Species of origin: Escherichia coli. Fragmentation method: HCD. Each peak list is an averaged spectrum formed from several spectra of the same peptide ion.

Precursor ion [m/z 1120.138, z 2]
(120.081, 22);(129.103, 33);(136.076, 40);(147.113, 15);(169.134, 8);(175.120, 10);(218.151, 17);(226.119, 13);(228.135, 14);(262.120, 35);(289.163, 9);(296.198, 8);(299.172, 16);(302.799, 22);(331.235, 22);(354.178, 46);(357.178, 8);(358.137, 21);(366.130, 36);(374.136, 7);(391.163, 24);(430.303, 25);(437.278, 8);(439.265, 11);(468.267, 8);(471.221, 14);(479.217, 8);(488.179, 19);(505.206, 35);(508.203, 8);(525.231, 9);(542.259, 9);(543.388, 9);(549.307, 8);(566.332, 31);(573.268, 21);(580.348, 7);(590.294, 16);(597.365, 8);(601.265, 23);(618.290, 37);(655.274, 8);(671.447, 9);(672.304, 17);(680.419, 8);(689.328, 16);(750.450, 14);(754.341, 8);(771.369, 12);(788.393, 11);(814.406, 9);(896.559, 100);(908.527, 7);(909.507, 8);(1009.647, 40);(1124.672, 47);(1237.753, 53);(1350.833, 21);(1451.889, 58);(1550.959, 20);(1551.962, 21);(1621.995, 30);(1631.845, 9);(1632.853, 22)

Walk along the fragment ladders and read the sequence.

The 2+ precursor at m/z 1120.138 corresponds to a neutral mass of 2238.261 Da.

The y series is read from the C-terminus and starts from water plus a proton (19.018):
y1 147.113: +128.095 = K
y2 218.151: +71.038 = A
y3 331.235: +113.084 = L/I
y4 430.303: +99.068 = V
y5 543.388: +113.085 = L/I
y6 671.447: +128.059 = Q
y8 896.559: +225.112 = a gap that could be P + Q
y9 1009.647: +113.088 = L/I
y10 1124.672: +115.025 = D
y11 1237.753: +113.081 = L/I
y12 1350.833: +113.080 = L/I
y13 1451.889: +101.056 = T
y14 1550.959: +99.070 = V
y15 1621.995: +71.036 = A
From the last y ion to the whole peptide (MH+): 617.27 = residues left unassigned

b ions, from the N-terminus, starting at a proton (1.007):
b2 262.120: +261.113 = a gap that could be F + N
b3 391.163: +129.043 = E
b4 505.206: +114.043 = N
b5 618.290: +113.084 = L/I
b6 689.328: +71.038 = A
b7 788.393: +99.065 = V

That gives <gap 261.113>ENLAVTLLDL<gap 225.112>QLVLAK; these steps do not settle the rest. Each L may be isoleucine.

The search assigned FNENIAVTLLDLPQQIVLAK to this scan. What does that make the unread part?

261.113 Da is FN, whose residues add up to 261.111.
225.112 Da is PQ, whose residues add up to 225.111.
Whole peptide: calculated 2238.262 Da, measured 2238.261.

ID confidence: very high
Fragment assignments: imm(F) at 120.081, y1-18 at 129.103, y1 at 147.113, y2 at 218.151, int PQ at 226.119, int NI at 228.135, b2 at 262.120, int NIA at 299.172, y3 at 331.235, int PQQ at 354.178, int ENI at 357.178, int NEN at 358.137, b3-17 at 374.136, b3 at 391.163, y4 at 430.303, int NENI at 471.221, b4-17 at 488.179, b4 at 505.206, y5 at 543.388, int PQQIV at 566.332, a5 at 590.294, b5-17 at 601.265, b5 at 618.290, y6 at 671.447, b6-17 at 672.304, b6 at 689.328, b7-17 at 771.369, b7 at 788.393, y8 at 896.559, y9 at 1009.647, y10 at 1124.672, y11 at 1237.753, y12 at 1350.833, y13 at 1451.889, y14 at 1550.959, y14 iso1 at 1551.962, y15 at 1621.995